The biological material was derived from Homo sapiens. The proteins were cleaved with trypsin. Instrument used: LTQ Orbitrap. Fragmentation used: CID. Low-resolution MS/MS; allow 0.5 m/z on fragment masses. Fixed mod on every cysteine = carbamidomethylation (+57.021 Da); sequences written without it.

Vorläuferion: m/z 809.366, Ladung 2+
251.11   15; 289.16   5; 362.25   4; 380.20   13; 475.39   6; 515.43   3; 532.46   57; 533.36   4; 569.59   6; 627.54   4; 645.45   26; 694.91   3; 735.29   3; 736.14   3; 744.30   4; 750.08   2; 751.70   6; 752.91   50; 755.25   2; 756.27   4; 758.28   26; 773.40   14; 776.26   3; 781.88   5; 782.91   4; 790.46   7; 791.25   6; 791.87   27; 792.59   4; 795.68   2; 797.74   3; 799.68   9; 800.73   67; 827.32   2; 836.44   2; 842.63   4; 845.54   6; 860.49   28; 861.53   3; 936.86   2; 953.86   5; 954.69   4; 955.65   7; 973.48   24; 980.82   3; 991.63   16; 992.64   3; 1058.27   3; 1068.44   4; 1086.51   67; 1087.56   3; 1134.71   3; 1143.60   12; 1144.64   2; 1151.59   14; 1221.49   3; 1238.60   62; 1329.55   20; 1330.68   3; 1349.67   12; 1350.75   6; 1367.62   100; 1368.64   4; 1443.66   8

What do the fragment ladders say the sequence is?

The 2+ precursor ion, m/z 809.366, has neutral mass 1616.717 Da.

The y series goes from the C-terminus, and its starting value is water plus a proton (19.018):
y2 289.16: +270.14 = a gap consistent with N + R
y3 475.39: +186.23 = W
y4 532.46: +57.07 = G
y5 645.45: +112.99 = L/I
y6 773.40: +127.95 = K/Q
y7 860.49: +87.09 = S
y8 991.63: +131.14 = M
y9 1151.59: +159.96 = C(+57.02)
y10 1238.60: +87.01 = S
y11 1367.62: +129.02 = E
Subtract the last y ion from the whole peptide (MH+): 250.10 = a gap consistent with H + L/I, or S + Y

b series from the N-terminal end, starting value H+ (1.007):
b2 251.11: +250.10 = a gap consistent with H + L/I, or S + Y
b3 380.20: +129.09 = E
b ion 758.28: +378.08 = a gap, left open
b ion 845.54: +87.26 = S
b ion 973.48: +127.94 = K/Q
b ion 1086.51: +113.03 = L/I
b ion 1143.60: +57.09 = G
b ion 1329.55: +185.95 = W
b ion 1443.66: +114.11 = N
What is left from the last b ion to MH+ less water: 156.05 = R

The steps fix {250.10}ESCMS(K/Q)LGWNR, where a mass stands for residues that they leave open. L stands for leucine or isoleucine, which have the same mass.

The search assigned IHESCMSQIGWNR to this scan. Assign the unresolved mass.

The gap of 250.10 is IH, calculated 250.143.
Calculated mass 1616.719 Da; observed 1616.717 Da.

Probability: 0.99
Assigned peaks:
y11 1367.62
p-H2O²⁺ 800.73
b9 1086.51
y10 1238.60
y4 532.46
y12²⁺ 752.91
y7 860.49
b6 758.28
y5 645.45
b8 973.48
b11 1329.55
y8 991.63
b2 251.11
y9 1151.59
y6 773.40
b3 380.20
b10 1143.60
y11-H2O 1349.67
b12 1443.66
y3 475.39
y11-H2O isotope 1350.75
b7 845.54
y2 289.16
y11 isotope 1368.64
b9-H2O 1068.44
b3-H2O 362.25
y4 isotope 533.36
y10-NH3 1221.49
y7 isotope 861.53
b9 isotope 1087.56
y8 isotope 992.64
b11 isotope 1330.68
b7-H2O 827.32
b10 isotope 1144.64